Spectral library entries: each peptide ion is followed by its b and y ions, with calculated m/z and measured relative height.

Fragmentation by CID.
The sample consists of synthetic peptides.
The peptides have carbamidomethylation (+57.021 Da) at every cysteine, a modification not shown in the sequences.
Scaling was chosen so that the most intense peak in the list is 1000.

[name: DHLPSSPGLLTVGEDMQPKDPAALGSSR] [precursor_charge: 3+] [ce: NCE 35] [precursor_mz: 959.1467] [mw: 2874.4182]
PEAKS
366.177: 100 b3
367.677: 20 b7(2+)
679.348: 10 y13(2+)
758.416: 90 y8
759.875: 30 b15(2+)
829.894: 20 y16(2+)
873.442: 10 y9
929.952: 20 y18(2+)
1059.512: 40 b20(2+)
1098.590: 30 y11
1120.073: 110 y22(2+)
1163.589: 30 y23(2+)
1207.105: 30 y24(2+)
1255.631: 1000 y25(2+)
1312.173: 110 y26(2+)
1357.689: 10 y13
$$$$

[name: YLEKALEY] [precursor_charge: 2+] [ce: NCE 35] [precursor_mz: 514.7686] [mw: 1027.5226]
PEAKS
182.081: 270 y1
277.155: 490 b2
311.124: 60 y2
376.695: 90 y6(2+)
406.197: 60 b3
424.208: 160 y3
433.237: 10 y7(2+)
495.245: 20 y4
534.292: 20 b4
605.329: 40 b5
623.340: 120 y5
718.413: 230 b6
752.383: 1000 y6
847.456: 720 b7
865.467: 50 y7
$$$$

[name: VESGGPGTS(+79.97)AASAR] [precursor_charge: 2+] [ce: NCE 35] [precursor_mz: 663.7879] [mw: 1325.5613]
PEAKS
229.118: 50 b2
246.156: 20 y2
316.150: 60 b3
333.188: 80 y3
373.172: 20 b4
400.669: 20 y8(2+)
404.225: 50 y4
430.193: 40 b5
449.195: 100 y9(2+)
475.262: 70 y5
477.706: 60 y10(2+)
506.216: 60 y11(2+)
527.246: 20 b6
549.732: 570 y12(2+)
584.267: 50 b7
614.254: 1000 y13(2+)
642.261: 140 y6
685.315: 10 b8
743.308: 20 y7
800.330: 30 y8
852.313: 30 b9
897.383: 150 y9
923.351: 10 b10
954.404: 60 y10
994.388: 30 b11
1011.426: 80 y11
1081.420: 10 b12
1098.458: 90 y12
$$$$

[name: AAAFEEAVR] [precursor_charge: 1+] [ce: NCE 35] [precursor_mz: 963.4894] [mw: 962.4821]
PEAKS
274.187: 10 y2
345.224: 500 y3
361.187: 70 b4
474.267: 1000 y4
490.230: 90 b5
603.310: 80 y5
619.272: 410 b6
690.309: 650 b7
750.378: 160 y6
789.378: 320 b8
821.415: 600 y7
892.452: 100 y8
$$$$